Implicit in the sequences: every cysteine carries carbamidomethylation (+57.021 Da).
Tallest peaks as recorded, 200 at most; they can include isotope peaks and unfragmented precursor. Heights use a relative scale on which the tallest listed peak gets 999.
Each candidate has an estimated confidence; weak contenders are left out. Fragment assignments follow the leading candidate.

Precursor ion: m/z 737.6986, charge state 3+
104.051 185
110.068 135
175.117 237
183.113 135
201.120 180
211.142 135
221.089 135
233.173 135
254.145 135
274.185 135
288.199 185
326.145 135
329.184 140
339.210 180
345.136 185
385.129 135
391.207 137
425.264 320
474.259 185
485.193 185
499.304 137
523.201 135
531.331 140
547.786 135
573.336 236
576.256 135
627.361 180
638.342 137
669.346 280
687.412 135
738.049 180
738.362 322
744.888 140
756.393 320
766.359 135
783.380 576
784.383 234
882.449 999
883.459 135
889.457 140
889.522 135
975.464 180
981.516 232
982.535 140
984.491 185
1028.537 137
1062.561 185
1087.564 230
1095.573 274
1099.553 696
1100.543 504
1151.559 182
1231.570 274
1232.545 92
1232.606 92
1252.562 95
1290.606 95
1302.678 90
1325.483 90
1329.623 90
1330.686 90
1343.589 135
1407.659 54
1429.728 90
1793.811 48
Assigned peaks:
104.05 immonium M
175.12 y1
288.20 y2
425.26 y3
499.30 b4
547.79 y9-H2O 2+
627.36 b5
756.39 b6
766.36 y6-NH3
783.38 y6
784.38 y6 iso1
882.45 y7
883.46 y7 iso1
981.52 y8
1099.55 b9
1329.62 b11
Sequence: TRLQQELDDMVVDQDHLR - 99%
Modified residues: none
Molecular formula: C91H151N29O33S
Stretches of unproven order: T1-Q4, L7-D9, D13-D15

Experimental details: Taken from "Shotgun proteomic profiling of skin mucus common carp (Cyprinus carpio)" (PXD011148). Sample from Cyprinus carpio. Sample conditions: material: skin mucus; treatment: non-exposed control; group: non-exposed control. Proteins were subjected to digestion with trypsin. The peptides were measured on TripleTOF 5600.